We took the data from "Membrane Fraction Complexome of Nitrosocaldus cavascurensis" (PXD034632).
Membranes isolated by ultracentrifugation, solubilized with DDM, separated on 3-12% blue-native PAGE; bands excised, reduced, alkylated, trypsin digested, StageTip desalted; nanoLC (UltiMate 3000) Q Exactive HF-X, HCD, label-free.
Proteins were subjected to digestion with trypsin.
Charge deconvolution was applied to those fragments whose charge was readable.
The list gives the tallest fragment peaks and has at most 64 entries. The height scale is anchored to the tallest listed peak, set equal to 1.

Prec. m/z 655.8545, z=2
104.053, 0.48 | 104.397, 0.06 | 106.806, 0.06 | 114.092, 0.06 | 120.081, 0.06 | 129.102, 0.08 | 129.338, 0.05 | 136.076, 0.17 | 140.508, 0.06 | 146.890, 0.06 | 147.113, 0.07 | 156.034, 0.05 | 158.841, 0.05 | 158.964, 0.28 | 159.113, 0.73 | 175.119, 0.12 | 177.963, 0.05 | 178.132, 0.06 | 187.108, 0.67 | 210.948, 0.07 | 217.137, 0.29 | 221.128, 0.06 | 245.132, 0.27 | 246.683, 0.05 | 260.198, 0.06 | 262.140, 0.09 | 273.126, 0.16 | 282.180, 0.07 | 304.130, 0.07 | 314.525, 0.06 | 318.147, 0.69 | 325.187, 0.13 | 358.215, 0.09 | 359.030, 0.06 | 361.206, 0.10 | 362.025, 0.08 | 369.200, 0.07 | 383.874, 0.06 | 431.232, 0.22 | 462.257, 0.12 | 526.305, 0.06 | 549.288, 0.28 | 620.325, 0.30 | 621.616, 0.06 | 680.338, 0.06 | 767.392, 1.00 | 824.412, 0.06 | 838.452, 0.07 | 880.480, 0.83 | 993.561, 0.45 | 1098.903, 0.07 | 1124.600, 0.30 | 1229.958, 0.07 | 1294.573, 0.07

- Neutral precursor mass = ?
  1309.694 Da, i.e. (m/z − 1.00728) × 2.

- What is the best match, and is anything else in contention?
  SVMLLFASTVDK [confident]

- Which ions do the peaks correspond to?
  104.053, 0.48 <Imm-M> | 104.397, 0.06 <unassigned> | 106.806, 0.06 <unassigned> | 114.092, 0.06 <unassigned> | 120.081, 0.06 <Imm-F> | 129.102, 0.08 <y1-H2O+> | 129.338, 0.05 <unassigned> | 136.076, 0.17 <unassigned> | 140.508, 0.06 <unassigned> | 146.890, 0.06 <unassigned> | 147.113, 0.07 <y1+> | 156.034, 0.05 <unassigned> | 158.841, 0.05 <unassigned> | 158.964, 0.28 <unassigned> | 159.113, 0.73 <a2+> | 175.119, 0.12 <unassigned> | 177.963, 0.05 <unassigned> | 178.132, 0.06 <unassigned> | 187.108, 0.67 <b2+> | 210.948, 0.07 <unassigned> | 217.137, 0.29 <int ML-CO> | 221.128, 0.06 <unassigned> | 245.132, 0.27 <int ML> | 246.683, 0.05 <unassigned> | 260.198, 0.06 <unassigned> | 262.140, 0.09 <y2+> | 273.126, 0.16 <unassigned> | 282.180, 0.07 <unassigned> | 304.130, 0.07 <unassigned> | 314.525, 0.06 <unassigned> | 318.147, 0.69 <b3+> | 325.187, 0.13 <unassigned> | 358.215, 0.09 <int MLL> | 359.030, 0.06 <unassigned> | 361.206, 0.10 <y3+> | 362.025, 0.08 <unassigned> | 369.200, 0.07 <unassigned> | 383.874, 0.06 <unassigned> | 431.232, 0.22 <b4+> | 462.257, 0.12 <y4+> | 526.305, 0.06 <b5-H2O+> | 549.288, 0.28 <y5+> | 620.325, 0.30 <y6+> | 621.616, 0.06 <unassigned> | 680.338, 0.06 <unassigned> | 767.392, 1.00 <y7+> | 824.412, 0.06 <unassigned> | 838.452, 0.07 <unassigned> | 880.480, 0.83 <y8+> | 993.561, 0.45 <y9+> | 1098.903, 0.07 <unassigned> | 1124.600, 0.30 <y10+> | 1229.958, 0.07 <unassigned> | 1294.573, 0.07 <unassigned>

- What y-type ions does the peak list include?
  y1, y2, y3, y4, y5, y6, y7, y8, y9 and y10.